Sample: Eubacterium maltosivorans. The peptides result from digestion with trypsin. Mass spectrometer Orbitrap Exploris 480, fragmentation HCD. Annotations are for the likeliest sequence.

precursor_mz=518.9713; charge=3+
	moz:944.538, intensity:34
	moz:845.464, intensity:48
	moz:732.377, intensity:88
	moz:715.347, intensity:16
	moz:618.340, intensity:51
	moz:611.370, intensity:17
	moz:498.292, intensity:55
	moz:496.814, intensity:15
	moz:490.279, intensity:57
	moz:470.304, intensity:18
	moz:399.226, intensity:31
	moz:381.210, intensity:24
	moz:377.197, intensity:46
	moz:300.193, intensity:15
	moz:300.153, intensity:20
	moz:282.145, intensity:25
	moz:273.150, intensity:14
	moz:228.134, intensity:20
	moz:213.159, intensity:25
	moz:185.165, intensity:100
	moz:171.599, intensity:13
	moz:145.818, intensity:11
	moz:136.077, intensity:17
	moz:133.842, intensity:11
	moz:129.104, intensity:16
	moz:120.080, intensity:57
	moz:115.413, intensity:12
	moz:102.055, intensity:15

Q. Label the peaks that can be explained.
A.
377.197	y3+ +MAR
490.279	y4+ +L
618.340	y6+ +GA
732.377	y7+ +N
845.464	y8+ +I
944.538	y9+ +V
213.159	b2+ +VI
611.370	b6+
715.347	y7-NH3+
185.165	a2+
228.134	int(IN)
282.145	int(PTT-H2O)
300.153	int(PTT)
300.193	int(TVV)
399.226	int(PTTV)
498.292	int(PTTVV)

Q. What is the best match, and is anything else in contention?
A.
1) VIPTTVVINGALMAR (0.99)

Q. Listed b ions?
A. b2 and b6.

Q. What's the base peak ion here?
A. Assignment for m/z 185.165: a2+, i.e. the first 2 residues (VI), charge 1+, minus CO.

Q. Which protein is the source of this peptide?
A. DUF1667 domain-containing protein (CPZ25_007865, A0A4V1GLW9), residues 49 to 63.

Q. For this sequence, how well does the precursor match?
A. The theoretical value, m/z 518.9727, yields a relative error of -2.7 ppm.